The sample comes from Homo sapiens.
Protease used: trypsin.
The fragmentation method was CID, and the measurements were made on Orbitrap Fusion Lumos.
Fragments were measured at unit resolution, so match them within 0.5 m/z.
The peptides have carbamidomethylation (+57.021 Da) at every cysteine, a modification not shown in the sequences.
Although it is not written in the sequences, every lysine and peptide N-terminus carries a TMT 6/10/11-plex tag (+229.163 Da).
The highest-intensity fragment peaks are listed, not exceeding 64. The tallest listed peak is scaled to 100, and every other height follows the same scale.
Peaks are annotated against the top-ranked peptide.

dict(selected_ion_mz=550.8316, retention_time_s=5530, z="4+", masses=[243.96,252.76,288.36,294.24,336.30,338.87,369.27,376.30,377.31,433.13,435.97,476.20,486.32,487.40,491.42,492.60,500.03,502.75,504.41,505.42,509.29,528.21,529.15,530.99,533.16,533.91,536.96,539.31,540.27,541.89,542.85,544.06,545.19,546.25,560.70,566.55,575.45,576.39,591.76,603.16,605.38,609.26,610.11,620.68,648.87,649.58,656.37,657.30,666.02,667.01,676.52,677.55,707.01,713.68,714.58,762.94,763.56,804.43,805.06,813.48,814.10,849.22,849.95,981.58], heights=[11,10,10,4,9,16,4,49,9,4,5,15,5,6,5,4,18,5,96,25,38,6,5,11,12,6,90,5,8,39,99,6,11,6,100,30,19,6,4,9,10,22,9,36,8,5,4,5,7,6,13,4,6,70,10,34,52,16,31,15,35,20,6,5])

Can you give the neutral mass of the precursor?
2199.297 Da, calculated as (m/z − 1.00728) × 4.

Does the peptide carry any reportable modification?
The answer is no.

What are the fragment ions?
252.76 y(2)(2+), 288.36 y(3)(2+), 294.24 b(1)(2+), 338.87 y(4)(2+), 376.30 y(1), 377.31 y(1) iso1, 435.97 b(3)(2+), 486.32 y(2)-H2O, 487.40 y(2)-NH3, 500.03 b(4)(2+), 504.41 y(2), 505.42 y(2) iso1, 545.19 y(8)(2+), 575.45 y(3), 576.39 y(3) iso1, 620.68 b(6)(2+), 648.87 b(7)(2+), 666.02 y(10)(2+), 676.52 y(4), 677.55 y(4) iso1, 713.68 b(8)(2+), 762.94 b(9)(2+), 813.48 b(10)(2+), 849.22 b(11)(2+), 981.58 b(4)-NH3

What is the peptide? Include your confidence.
KPWQLQGEVTAQK (confidence 99%)